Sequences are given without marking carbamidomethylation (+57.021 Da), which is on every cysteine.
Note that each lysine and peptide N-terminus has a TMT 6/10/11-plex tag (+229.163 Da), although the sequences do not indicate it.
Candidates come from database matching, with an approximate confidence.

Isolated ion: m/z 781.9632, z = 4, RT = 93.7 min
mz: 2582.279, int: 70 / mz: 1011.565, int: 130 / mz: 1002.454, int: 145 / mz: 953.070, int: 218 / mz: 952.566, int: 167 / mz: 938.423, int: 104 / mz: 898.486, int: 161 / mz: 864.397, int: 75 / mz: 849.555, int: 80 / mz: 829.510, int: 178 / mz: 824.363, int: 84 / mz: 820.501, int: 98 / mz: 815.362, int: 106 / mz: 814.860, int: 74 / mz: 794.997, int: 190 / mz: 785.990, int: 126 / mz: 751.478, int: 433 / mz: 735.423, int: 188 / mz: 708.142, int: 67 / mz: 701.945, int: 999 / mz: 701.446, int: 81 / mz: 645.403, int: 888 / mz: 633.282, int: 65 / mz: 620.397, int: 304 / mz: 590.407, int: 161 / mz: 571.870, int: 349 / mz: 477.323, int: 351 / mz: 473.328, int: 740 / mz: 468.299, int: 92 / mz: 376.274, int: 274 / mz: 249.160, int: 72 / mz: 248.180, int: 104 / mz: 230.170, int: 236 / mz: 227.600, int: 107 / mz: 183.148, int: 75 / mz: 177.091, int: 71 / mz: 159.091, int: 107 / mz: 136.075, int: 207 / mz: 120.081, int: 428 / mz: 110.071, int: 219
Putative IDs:
#1 VKYPPVFLVSSLDPLLYDFPK (0.99)
Mods: only the fixed ones
Chemical formula: C145[13C]12H241N26[15N]3O36
Monoisotopic mass: 3123.8233 Da
Measured neutral mass: 3123.824 Da
Annotation:
mz: 2582.279, int: 70 [?] / mz: 1011.565, int: 130 [y6] / mz: 1002.454, int: 145 [?] / mz: 953.070, int: 218 [b13 2+ M+1] / mz: 952.566, int: 167 [b13 2+] / mz: 938.423, int: 104 [?] / mz: 898.486, int: 161 [y5] / mz: 864.397, int: 75 [?] / mz: 849.555, int: 80 [b3] / mz: 829.510, int: 178 [b11-H2O 2+] / mz: 824.363, int: 84 [?] / mz: 820.501, int: 98 [?] / mz: 815.362, int: 106 [?] / mz: 814.860, int: 74 [?] / mz: 794.997, int: 190 [b10 2+] / mz: 785.990, int: 126 [b10-H2O 2+] / mz: 751.478, int: 433 [b9 2+] / mz: 735.423, int: 188 [y4] / mz: 708.142, int: 67 [?] / mz: 701.945, int: 999 [b8 2+] / mz: 701.446, int: 81 [?] / mz: 645.403, int: 888 [b7 2+] / mz: 633.282, int: 65 [?] / mz: 620.397, int: 304 [y3] / mz: 590.407, int: 161 [?] / mz: 571.870, int: 349 [b6 2+] / mz: 477.323, int: 351 [?] / mz: 473.328, int: 740 [y2] / mz: 468.299, int: 92 [?] / mz: 376.274, int: 274 [y1] / mz: 249.160, int: 72 [?] / mz: 248.180, int: 104 [?] / mz: 230.170, int: 236 [intact tag] / mz: 227.600, int: 107 [?] / mz: 183.148, int: 75 [?] / mz: 177.091, int: 71 [?] / mz: 159.091, int: 107 [?] / mz: 136.075, int: 207 [imm Y] / mz: 120.081, int: 428 [imm F] / mz: 110.071, int: 219 [?]

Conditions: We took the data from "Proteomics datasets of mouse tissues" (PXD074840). The sample was sourced from Mus musculus. Experimental condition: strain: C57BL/6N; sex: male and female mixed in TMT set. Proteins were subjected to digestion with trypsin. The spectra come from Orbitrap Exploris 240, and fragmentation was by HCD.